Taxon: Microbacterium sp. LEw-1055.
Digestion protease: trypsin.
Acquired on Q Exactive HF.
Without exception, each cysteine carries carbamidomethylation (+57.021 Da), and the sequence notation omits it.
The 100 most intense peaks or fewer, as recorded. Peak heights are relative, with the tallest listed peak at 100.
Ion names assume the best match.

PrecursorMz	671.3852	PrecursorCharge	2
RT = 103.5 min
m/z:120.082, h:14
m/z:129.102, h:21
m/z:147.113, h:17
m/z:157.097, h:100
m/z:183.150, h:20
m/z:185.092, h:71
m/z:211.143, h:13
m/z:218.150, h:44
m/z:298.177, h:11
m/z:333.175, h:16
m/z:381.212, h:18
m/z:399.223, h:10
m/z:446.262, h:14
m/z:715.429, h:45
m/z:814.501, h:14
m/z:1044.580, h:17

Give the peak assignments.
y1 +K at 147.113; y2 +A at 218.150; y3 +D at 333.175; y4 +L at 446.262; y7 +GVL at 715.429; y8 +V at 814.501; y10 +TE at 1044.580; b2 +SP at 185.092; b3 +L at 298.177; b4 +T at 399.223; y1-18 at 129.102; b4-18 at 381.212; a2 at 157.097; internal PL-28 at 183.150; internal PL at 211.143

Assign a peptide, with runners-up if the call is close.
SPLTEVGVLLDAK
Confidence in the match: confident, 99%
Other candidates: none found

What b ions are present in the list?
b2, b3 and b4.